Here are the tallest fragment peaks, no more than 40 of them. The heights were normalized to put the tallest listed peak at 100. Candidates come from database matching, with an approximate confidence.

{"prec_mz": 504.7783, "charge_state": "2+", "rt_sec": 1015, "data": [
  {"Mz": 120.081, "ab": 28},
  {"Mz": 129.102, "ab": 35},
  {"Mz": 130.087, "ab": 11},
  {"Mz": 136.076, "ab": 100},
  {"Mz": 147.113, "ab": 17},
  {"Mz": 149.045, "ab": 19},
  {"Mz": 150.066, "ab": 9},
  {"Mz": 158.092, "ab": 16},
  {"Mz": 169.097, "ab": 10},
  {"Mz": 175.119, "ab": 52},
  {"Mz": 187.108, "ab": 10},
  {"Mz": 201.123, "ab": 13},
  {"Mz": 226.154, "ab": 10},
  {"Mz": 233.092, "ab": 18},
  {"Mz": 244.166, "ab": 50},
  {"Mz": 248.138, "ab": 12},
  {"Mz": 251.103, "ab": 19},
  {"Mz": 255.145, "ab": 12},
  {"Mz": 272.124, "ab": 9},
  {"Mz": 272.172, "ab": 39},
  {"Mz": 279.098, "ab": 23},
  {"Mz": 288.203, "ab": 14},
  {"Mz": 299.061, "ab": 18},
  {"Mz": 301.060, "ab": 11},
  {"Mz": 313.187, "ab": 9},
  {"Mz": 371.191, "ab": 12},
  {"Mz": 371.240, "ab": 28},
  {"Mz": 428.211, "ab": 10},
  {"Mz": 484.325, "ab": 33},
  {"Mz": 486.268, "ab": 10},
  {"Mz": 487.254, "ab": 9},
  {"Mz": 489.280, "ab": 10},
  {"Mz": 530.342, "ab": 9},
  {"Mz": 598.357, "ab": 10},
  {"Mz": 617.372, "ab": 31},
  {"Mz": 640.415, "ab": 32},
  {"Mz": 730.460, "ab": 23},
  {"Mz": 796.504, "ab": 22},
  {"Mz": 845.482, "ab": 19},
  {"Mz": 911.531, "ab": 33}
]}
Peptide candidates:
1) YDLSNLRK, probability 99%
PTMs: none
Chemical formula: C44H73N13O14
Calculated mass: 1007.5400 Da
Share of listed intensity explained: 34%
Bonds covered: 5 of 7
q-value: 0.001
Taxon: Mus musculus
Precursor neutral mass: 1007.542 Da
Peak annotations: {"147.113": "y(1) +K", "530.342": "y(4) +NLR", "617.372": "y(5) +S", "730.460": "y(6) +L", "845.482": "y(7) +D", "279.098": "b(2) +YD", "129.102": "y(1)-H2O", "130.087": "y(1)-NH3", "251.103": "a(2)", "136.076": "immonium Y"}

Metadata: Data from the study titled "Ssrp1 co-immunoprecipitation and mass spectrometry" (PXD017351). This sample is of Mus musculus origin. Digestion protease: trypsin. Instrument = Q Exactive; fragmentation = HCD.